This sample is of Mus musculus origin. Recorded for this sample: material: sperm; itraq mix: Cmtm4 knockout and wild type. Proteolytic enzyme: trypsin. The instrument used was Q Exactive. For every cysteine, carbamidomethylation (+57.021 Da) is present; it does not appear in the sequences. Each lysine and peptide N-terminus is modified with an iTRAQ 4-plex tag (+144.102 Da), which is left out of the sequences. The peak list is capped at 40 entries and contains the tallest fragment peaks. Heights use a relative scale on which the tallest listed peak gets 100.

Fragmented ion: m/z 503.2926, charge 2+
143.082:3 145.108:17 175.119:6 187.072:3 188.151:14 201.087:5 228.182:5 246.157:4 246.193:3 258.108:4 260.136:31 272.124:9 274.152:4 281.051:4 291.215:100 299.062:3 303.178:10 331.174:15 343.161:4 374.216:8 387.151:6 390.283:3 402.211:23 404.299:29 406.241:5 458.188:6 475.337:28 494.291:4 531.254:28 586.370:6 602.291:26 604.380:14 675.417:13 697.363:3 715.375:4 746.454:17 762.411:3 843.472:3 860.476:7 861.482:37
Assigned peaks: [(291.215, "y1"), (404.299, "y2"), (475.337, "y3"), (604.380, "y4"), (675.417, "y5"), (746.454, "y6"), (260.136, "b1"), (331.174, "b2"), (402.211, "b3"), (531.254, "b4"), (602.291, "b5"), (715.375, "b6"), (586.370, "y4-H2O"), (697.363, "b6-H2O"), (303.178, "a2"), (374.216, "a3"), (494.291, "parent-H2O++"), (143.082, "int AA"), (201.087, "int AE"), (272.124, "int AAE"), (343.161, "int AAEA"), (145.108, "cleaved tag")]
Candidate sequences:
1) DAAEAIK: 99%
Mods: only the fixed ones; Backbone bonds with an ion: 6 of 6; Order taken from the database: none